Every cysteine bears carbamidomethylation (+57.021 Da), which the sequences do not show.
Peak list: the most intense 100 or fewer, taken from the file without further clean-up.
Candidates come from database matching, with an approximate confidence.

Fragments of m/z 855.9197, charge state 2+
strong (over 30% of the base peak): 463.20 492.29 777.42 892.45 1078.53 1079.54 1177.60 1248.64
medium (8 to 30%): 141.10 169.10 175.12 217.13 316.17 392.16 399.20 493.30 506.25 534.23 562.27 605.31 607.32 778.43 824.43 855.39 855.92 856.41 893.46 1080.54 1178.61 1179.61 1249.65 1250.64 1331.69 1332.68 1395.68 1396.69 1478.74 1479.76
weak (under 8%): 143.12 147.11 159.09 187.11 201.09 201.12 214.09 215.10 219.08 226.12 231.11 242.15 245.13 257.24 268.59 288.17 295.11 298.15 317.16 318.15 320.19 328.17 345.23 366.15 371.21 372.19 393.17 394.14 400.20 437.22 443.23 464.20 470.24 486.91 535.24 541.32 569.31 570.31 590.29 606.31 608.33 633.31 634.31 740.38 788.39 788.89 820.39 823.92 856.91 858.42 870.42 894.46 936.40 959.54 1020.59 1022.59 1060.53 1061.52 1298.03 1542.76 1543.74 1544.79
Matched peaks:
175.12 y1
345.23 y3
492.29 y4
607.32 y5
777.42 y7
892.45 y8
1078.53 y9
1177.60 y10
1248.64 y11
1395.68 y12
1542.76 y13
820.39 y14^2+
169.10 b2
316.17 b3
463.20 b4
633.31 b6
590.29 y5-NH3
1478.74 y13-CH4SO
298.15 b3-H2O
399.20 b4-CH4SO
470.24 b5-CH4SO
569.31 b6-CH4SO
870.42 b8-CH4SO
141.10 a2
288.17 a3
605.31 a6
823.92 parent-CH4SO^2+
855.92 parent^2+
217.13 internal-PF-CO
219.08 internal-M[Oxidation]A
245.13 internal-PF
295.11 internal-FM[Oxidation]
318.15 internal-M[Oxidation]AV
366.15 internal-FM[Oxidation]A
392.16 internal-PFM[Oxidation]
562.27 internal-PFM[Oxidation]AV
159.09 Imm-W
393.17 internal-PFM[Oxidation] isotope
400.20 b4-CH4SO isotope
464.20 b4 isotope
493.30 y4 isotope
570.31 b6-CH4SO isotope
608.33 y5 isotope
634.31 b6 isotope
778.43 y7 isotope
893.46 y8 isotope
894.46 y8 2nd isotope
1079.54 y9 isotope
1080.54 y9 2nd isotope
1178.61 y10 isotope
1179.61 y10 2nd isotope
1249.65 y11 isotope
1250.64 y11 2nd isotope
1396.69 y12 isotope
Call: APFM[Oxidation]AVWDGLDFGLR, 99%
Elemental formula: C80H115N19O21S | Calculated mass: 1709.8236 Da | Precursor mass error: +0.8 ppm | Share of listed intensity explained: 80% | Backbone bonds with an ion: 12 of 14 | From protein: PhoD-like phosphatase metallophosphatase domain-containing protein (B9G79_07295, A0A1Z3N7J7) | Protein positions: 127-141 | Organism: Bdellovibrio bacteriovorus | Stretches of unproven order: G9-L10, G13-L14

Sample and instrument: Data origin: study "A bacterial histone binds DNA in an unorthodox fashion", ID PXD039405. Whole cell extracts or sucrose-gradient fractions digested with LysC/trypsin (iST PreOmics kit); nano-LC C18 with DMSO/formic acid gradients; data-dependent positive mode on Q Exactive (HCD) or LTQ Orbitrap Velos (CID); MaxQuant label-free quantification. Sample conditions: organism: Bdellovibrio bacteriovorus; material: cells; extract: whole cell extract; method: Q Exactive, HCD, 120 min gradient. The protease used was trypsin. For these spectra the fragmentation method was HCD.